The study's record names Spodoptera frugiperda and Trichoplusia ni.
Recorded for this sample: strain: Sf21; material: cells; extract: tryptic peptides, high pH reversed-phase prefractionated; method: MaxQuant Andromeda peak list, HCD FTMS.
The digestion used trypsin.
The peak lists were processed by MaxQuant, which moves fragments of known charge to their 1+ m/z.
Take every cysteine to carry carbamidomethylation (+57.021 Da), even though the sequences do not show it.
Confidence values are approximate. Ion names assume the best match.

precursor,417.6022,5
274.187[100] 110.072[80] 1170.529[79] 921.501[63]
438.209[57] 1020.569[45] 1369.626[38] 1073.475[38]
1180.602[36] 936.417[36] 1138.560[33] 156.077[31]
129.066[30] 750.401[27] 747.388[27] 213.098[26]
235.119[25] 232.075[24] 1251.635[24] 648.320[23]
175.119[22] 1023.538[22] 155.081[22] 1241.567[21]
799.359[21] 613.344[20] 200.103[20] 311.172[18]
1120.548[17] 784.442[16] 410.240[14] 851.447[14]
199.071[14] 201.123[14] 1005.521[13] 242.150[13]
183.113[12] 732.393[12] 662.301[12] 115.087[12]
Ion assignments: Imm-H (110.072), int AG (129.066), y_1+ (156.077), int LS-H2O (183.113), int AGA (200.103), int LS (201.123), y_2+ (213.098), int PH (235.119), b_2+ (242.150), b_3-H2O+ (311.172), b_4-H2O+ (410.240), y_4+ (438.209), y_6+ (662.301), y_7+ (799.359), y_8+ (936.417), y_9+ (1073.475), y_10+ (1170.529), y_11+ (1241.567), y_13+ (1369.626)
Possible identities:
1) QLSVSEAGAAPHHHSHPQGH, probability 99%
Mods: none | Chemical formula: C88H130N32O28 | Theoretical neutral mass: 2082.9732 Da | Matched intensity: 50% | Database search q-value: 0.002 | Cleavage: one end was not made by the enzyme | Stretches of unproven order: Q1-L2, S3-A7, G8-A9, S15-H16, P17-Q18